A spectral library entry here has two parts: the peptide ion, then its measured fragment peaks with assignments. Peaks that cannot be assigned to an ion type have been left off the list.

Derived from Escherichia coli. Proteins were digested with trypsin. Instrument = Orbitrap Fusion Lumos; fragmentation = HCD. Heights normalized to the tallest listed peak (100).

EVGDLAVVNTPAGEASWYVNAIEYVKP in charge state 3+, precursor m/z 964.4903
159.092: 20 [imm. W]
226.156: 5 [y2-H2O]
244.166: 100 [y2]
263.140: 5 [internal YV]
343.235: 6 [y3]
355.163: 5 [internal PAGE]
383.158: 5 [b4-H2O]
392.183: 6 [internal EYV]
428.215: 4 [internal NAIE]
496.242: 7 [b5-H2O]
506.299: 12 [y4]
514.253: 6 [b5]
567.279: 9 [b6-H2O]
585.290: 15 [b6]
635.342: 16 [y5]
666.348: 7 [b7-H2O]
684.359: 38 [b7]
731.407: 4 [y6-NH3]
748.427: 6 [y6]
783.428: 16 [b8]
819.464: 5 [y7]
897.472: 7 [b9]
933.508: 16 [y8]
947.475: 10 [y17^2+]
958.820: 6 [precursor-NH3^3+]
998.519: 23 [b10]
1032.577: 16 [y9]
1195.641: 20 [y10]
1381.718: 7 [y11]
1423.713: 9 [b15]
1468.754: 7 [y12]
1492.737: 13 [b16-H2O]
1510.744: 7 [b16]
1696.826: 9 [b17]
1958.951: 5 [b19]
Estimated confidence: almost certain

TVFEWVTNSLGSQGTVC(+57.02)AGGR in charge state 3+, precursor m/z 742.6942
159.092: 5 [imm. W]
173.129: 49 [a2]
175.120: 5 [y1]
201.124: 37 [b2]
216.099: 6 [internal TN]
277.119: 12 [internal FE]
289.163: 16 [y3]
348.193: 11 [b3]
360.200: 16 [y4]
444.213: 7 [y9-H2O^2+]
453.219: 8 [y9^2+]
463.200: 8 [internal FEW]
477.236: 16 [b4]
496.735: 5 [y10^2+]
516.240: 7 [y11-H2O^2+]
520.232: 62 [y5]
525.245: 9 [y11^2+]
562.268: 5 [internal VFEW]
581.788: 6 [y12^2+]
619.300: 32 [y6]
645.305: 10 [b5-H2O]
663.316: 15 [b5]
720.348: 22 [y7]
723.844: 9 [y15-H2O^2+]
732.850: 12 [y15^2+]
736.691: 23 [precursor-H2O^3+]
737.025: 40 [precursor-NH3^3+]
744.374: 15 [b6-H2O]
759.357: 9 [y8-H2O]
762.385: 21 [b6]
773.378: 6 [y16-H2O^2+]
773.880: 8 [y16-H2O^2+ isotope]
777.370: 100 [y8]
845.422: 13 [b7-H2O]
863.432: 7 [b7]
866.418: 9 [y17-H2O^2+]
875.423: 8 [y17^2+]
888.403: 6 [y9-NH3]
905.428: 20 [y9]
977.476: 5 [b8]
992.461: 10 [y10]
1004.474: 7 [y19-H2O^2+]
1004.975: 11 [y19-NH3^2+]
1013.479: 10 [y19^2+]
1031.471: 17 [y11-H2O]
1046.497: 11 [b9-H2O]
1049.482: 52 [y11]
1064.508: 14 [b9]
1159.582: 8 [b10-H2O]
1162.567: 5 [y12]
Estimated confidence: almost certain

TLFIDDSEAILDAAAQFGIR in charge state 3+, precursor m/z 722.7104
175.119: 24 [y1]
187.145: 48 [a2]
215.140: 38 [b2]
229.119: 18 [internal ID]
258.109: 6 [internal DAA]
288.204: 21 [y2]
300.156: 8 [internal LDA]
342.204: 11 [internal ILD]
345.226: 33 [y3]
362.209: 23 [b3]
413.241: 6 [internal AILD]
475.294: 10 [b4]
492.295: 39 [y4]
531.293: 10 [y10^2+]
620.354: 47 [y5]
691.391: 93 [y6]
717.037: 6 [precursor-NH3^3+]
762.429: 71 [y7]
833.466: 51 [y8]
921.422: 14 [b8]
948.493: 100 [y9]
974.449: 26 [b9-H2O]
976.495: 13 [y18^2+]
976.997: 23 [y18^2+ isotope]
992.461: 54 [b9]
1061.578: 51 [y10]
1087.534: 13 [b10-H2O]
1105.545: 41 [b10]
1174.660: 6 [y11]
1333.655: 10 [b12]
Estimated confidence: almost certain